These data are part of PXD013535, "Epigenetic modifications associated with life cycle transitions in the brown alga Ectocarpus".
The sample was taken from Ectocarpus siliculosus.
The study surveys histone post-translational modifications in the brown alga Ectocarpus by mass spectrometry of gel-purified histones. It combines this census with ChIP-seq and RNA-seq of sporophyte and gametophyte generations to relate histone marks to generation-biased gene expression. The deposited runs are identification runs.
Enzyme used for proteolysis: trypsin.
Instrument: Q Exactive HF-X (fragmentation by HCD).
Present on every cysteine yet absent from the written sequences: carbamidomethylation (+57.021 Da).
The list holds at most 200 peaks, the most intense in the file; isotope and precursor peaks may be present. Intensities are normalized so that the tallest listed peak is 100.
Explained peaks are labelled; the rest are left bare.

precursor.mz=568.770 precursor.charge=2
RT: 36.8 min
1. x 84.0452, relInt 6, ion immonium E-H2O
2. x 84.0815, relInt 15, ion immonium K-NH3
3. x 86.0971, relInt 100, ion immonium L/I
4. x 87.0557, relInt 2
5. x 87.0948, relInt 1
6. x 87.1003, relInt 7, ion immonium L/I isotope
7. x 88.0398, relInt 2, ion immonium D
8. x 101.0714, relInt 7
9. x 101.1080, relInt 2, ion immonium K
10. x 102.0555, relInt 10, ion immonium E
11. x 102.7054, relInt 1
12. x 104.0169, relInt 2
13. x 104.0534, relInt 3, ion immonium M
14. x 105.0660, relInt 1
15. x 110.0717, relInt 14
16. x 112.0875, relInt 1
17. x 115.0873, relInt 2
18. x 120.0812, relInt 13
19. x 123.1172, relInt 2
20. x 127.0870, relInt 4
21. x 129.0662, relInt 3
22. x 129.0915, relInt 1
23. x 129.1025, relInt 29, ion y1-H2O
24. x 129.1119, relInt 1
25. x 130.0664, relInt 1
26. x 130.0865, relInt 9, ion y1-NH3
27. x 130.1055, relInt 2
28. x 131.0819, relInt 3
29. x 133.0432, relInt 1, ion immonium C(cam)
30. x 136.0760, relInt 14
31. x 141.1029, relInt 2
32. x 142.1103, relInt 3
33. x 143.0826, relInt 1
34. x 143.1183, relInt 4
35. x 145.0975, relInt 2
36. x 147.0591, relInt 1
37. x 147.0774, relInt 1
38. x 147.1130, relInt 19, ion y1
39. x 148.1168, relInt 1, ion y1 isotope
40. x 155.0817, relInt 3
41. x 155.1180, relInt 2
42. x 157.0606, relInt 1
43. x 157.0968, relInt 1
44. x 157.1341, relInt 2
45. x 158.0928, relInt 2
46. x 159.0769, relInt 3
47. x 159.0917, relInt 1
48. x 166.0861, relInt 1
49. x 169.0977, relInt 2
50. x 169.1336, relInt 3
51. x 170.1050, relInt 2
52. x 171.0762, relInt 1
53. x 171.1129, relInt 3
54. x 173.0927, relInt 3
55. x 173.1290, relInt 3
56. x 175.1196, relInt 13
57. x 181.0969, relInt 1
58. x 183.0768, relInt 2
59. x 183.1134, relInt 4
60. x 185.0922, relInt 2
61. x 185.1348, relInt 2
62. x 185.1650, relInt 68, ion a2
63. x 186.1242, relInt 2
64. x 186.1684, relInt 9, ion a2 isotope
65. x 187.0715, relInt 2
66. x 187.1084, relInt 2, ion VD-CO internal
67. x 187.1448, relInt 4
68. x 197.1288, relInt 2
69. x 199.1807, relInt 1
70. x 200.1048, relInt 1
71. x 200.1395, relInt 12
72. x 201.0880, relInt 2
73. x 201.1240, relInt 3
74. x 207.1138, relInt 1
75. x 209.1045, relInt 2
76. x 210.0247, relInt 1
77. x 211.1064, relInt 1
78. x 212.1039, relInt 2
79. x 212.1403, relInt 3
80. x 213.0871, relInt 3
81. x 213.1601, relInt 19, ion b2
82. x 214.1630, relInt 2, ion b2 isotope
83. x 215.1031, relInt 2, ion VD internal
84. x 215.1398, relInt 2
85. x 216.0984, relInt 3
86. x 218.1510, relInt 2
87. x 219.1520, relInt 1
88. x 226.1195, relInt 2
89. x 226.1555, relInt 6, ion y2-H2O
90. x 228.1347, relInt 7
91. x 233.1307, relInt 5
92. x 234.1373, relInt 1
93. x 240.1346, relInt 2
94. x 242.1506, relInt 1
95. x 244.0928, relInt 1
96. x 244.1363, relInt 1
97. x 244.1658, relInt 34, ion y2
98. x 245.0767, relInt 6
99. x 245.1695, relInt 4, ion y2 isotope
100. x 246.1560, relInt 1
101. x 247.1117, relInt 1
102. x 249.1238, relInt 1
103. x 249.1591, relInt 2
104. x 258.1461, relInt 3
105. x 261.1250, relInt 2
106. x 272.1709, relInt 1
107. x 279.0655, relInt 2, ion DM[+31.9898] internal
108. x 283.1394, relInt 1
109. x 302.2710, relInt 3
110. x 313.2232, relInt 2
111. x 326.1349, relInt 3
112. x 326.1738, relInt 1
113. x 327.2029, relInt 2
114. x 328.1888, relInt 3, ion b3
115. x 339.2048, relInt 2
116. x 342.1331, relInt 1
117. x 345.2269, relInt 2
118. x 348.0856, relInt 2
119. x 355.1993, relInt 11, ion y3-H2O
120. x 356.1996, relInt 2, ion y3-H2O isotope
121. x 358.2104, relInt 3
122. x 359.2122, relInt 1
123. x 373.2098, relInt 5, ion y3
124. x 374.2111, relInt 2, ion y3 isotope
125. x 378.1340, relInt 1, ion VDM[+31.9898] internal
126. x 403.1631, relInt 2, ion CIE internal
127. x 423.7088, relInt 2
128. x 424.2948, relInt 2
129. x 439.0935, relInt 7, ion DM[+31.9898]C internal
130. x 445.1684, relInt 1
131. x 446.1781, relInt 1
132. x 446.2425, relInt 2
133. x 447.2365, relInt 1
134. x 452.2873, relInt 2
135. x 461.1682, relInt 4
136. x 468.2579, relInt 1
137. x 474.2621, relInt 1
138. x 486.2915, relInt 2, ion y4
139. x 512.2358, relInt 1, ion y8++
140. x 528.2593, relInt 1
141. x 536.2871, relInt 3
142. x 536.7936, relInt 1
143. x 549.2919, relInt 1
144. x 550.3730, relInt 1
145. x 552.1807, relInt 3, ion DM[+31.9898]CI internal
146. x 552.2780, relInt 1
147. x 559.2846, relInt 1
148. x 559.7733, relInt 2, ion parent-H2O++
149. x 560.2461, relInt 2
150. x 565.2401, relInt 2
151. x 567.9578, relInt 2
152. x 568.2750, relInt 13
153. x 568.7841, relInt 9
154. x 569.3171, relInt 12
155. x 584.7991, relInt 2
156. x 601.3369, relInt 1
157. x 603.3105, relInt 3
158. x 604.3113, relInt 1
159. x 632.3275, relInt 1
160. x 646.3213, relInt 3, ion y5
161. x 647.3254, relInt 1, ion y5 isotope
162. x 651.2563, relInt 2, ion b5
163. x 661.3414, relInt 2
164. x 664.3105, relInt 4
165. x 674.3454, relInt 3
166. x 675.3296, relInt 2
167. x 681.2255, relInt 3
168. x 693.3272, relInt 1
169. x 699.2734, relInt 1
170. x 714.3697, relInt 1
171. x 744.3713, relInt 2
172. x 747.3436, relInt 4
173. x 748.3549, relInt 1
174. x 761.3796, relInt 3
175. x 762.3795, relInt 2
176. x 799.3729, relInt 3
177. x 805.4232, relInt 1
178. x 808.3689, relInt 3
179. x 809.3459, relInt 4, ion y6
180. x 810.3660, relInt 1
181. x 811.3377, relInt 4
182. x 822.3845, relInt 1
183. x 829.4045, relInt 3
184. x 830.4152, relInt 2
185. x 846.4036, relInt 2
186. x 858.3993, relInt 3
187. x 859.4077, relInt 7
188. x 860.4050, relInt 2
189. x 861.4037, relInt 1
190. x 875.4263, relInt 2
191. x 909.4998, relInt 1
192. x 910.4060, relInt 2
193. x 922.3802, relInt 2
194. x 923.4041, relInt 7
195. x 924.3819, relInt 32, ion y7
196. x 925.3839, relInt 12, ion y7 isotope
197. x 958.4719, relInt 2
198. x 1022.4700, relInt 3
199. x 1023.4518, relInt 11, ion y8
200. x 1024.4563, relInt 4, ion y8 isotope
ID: IVDM[+31.9898]CIEPK
Confidence in the match: 0.90
Mods: dioxidation on M4
Chemical formula: C47H81N11O17S2
Theoretical neutral mass: 1135.5253 Da
Explained intensity: 52%
Bonds covered: 8 of 8
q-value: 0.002
Source protein: Manganese stabilising protein (PsbO, D8LG03)
Protein positions: 117-125
Protein's organism: Ectocarpus siliculosus